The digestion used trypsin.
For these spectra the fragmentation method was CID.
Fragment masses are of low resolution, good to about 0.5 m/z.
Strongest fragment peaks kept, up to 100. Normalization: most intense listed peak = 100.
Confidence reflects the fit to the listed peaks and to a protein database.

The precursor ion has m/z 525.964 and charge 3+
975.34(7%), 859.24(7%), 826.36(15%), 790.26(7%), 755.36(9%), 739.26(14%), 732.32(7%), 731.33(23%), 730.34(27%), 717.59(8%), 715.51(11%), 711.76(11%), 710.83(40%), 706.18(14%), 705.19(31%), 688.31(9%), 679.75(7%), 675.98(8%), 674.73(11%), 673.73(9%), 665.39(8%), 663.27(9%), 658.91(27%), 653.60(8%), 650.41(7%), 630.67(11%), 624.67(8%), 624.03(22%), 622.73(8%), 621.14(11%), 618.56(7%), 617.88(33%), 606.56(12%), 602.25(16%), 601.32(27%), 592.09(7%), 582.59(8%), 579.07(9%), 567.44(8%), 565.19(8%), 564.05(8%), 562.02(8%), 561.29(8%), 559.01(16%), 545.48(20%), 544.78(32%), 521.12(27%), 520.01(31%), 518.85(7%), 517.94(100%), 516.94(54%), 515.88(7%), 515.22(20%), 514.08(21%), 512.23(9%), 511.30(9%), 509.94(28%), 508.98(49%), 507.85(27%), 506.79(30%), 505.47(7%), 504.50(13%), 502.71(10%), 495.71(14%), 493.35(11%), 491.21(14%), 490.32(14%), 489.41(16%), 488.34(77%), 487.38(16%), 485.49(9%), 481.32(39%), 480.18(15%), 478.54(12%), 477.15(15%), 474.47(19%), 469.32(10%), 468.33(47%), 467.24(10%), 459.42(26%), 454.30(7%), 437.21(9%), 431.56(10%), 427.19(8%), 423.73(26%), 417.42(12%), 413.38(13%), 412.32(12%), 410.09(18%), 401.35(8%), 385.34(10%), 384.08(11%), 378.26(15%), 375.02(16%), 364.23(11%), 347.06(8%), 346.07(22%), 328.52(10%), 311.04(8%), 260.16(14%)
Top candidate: VIHDVGPGAEIIDLK
Confidence in the match: 0.99
Formula: C71H118N18O22 | Calculated monoisotopic mass: 1574.8668 Da | Intensity explained: 21% | Bonds covered: 9 of 14 | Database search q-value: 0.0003 | Neutral mass: 1574.870 Da
Assignments: {"y2": 260.16, "y3": 375.02, "y7^2+": 401.35, "b9^2+": 423.73, "y9^2+": 478.54, "y4 or b10^2+": 488.34, "y10^2+": 506.79, "prec-H2O^3+": 520.01, "b11^2+": 544.78, "y5 or b12^2+": 601.32, "b6": 621.14, "b13^2+": 658.91, "b14^2+": 715.51, "y6": 730.34, "b10": 975.34}